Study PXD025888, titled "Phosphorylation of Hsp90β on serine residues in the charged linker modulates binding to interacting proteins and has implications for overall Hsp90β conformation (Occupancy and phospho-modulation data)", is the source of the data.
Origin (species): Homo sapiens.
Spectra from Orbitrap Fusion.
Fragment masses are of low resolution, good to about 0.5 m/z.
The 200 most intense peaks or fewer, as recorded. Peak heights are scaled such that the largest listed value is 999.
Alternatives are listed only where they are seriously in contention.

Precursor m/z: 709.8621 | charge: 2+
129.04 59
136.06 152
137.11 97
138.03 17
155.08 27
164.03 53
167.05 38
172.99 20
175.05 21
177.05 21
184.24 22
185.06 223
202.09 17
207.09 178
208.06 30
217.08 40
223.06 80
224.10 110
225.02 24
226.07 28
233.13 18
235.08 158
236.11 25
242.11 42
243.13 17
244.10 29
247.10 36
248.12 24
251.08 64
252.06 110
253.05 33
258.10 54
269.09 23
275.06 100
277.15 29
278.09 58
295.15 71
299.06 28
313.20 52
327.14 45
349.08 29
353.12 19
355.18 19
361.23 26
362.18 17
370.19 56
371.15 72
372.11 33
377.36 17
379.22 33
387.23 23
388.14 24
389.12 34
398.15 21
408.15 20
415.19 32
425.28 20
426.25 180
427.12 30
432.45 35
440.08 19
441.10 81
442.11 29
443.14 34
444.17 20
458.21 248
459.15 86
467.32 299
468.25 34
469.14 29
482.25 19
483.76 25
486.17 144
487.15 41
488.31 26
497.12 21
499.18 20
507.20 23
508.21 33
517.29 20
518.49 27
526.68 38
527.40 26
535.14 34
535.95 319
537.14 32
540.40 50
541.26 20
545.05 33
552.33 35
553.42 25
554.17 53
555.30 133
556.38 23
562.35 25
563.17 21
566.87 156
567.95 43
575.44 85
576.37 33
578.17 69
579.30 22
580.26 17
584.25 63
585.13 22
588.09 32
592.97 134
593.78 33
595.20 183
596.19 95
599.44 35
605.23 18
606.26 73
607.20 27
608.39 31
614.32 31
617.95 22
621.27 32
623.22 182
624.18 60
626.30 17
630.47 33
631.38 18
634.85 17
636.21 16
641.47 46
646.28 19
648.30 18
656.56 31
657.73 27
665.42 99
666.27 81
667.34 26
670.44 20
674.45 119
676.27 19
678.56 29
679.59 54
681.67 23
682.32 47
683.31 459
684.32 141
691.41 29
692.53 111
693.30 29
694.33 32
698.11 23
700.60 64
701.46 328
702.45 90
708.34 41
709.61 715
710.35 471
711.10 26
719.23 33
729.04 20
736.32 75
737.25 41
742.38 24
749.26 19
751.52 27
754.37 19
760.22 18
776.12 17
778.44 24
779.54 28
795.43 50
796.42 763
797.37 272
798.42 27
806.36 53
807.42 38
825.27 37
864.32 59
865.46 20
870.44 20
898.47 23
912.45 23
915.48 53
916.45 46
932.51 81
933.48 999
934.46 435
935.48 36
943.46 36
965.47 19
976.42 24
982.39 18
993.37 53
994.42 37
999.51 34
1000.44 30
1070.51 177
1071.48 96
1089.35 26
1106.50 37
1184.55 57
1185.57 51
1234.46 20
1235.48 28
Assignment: AYNHHIQELQR(+10.01) - 99%
Modifications: a heavy SILAC label on R11
Chemical formula: C55[13C]6H93N17[15N]4O18
Cleavages seen: 10 of 10
Protein: Vacuolar protein sorting-associated protein 18 homolog (VPS18, Q9P253)
Organism: Homo sapiens
Neutral mass: 1417.710 Da
Residues whose order the peaks leave open: none
Assigned peaks:
136.06 → immonium Y
167.05 → y1-H2O
185.06 → y1
207.09 → a2
217.08 → b2-H2O
235.08 → b2
295.15 → y2-H2O
313.20 → y2
349.08 → b3
426.25 → y3
427.12 → y3 isotope
458.21 → a4
467.32 → y7 2+
486.17 → b4
487.15 → b4 isotope
535.95 → y8 2+
555.30 → y4
556.38 → y4 isotope
592.97 → y9 2+
595.20 → a5
606.26 → b5-NH3
607.20 → b5-NH3 isotope
623.22 → b5
624.18 → b5 isotope
665.42 → y10-H2O 2+ or y5-H2O
674.45 → y10 2+
683.31 → y5
684.32 → y5 isotope
736.32 → b6
737.25 → b6 isotope
778.44 → y6-H2O
796.42 → y6
797.37 → y6 isotope
864.32 → b7
865.46 → b7 isotope
915.48 → y7-H2O
933.48 → y7
934.46 → y7 isotope
976.42 → b8-NH3
993.37 → b8
994.42 → b8 isotope
1070.51 → y8
1071.48 → y8 isotope
1106.50 → b9
1184.55 → y9
1185.57 → y9 isotope